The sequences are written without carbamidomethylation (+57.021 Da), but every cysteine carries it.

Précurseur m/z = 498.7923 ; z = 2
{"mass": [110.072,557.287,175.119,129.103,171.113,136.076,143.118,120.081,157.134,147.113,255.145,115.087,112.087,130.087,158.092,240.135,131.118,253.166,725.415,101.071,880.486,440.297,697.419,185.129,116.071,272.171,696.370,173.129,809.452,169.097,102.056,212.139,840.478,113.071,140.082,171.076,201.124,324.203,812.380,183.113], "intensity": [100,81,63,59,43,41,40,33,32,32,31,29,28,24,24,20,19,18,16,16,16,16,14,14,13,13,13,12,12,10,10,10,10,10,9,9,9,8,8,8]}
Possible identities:
1) VALRPGMPR, 99%
Elemental formula: C43H77N15O10S | Cleavages seen: 4 of 8 | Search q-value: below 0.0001 | From protein: Anthranilate synthase component 1 (trpE, A0ABR4RLE2) | Position in protein: 110-118 | Measured neutral mass: 995.570 Da | Residues the ladder does not order: V1-A2, L3-R4, P5-M7
Interpreted peaks: 557.287 y5; 175.119 y1; 171.113 b2; 143.118 a2; 255.145 y2-NH3; 112.087 Imm-R-NH3; 158.092 y1-NH3; 725.415 b7; 880.486 y8-NH3; 440.297 b4; 697.419 a7; 272.171 y2; 696.370 y6-NH3; 809.452 y7-NH3; 212.139 b4-NH3 2+

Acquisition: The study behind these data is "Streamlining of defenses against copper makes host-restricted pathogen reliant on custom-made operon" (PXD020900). Species of origin: Bordetella bronchiseptica. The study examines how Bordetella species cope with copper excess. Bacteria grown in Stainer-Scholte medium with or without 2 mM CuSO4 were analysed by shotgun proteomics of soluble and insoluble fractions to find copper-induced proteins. Sample conditions: material: cells; medium: Stainer-Scholte medium. The enzyme used for digestion was trypsin. Data acquired on Q Exactive.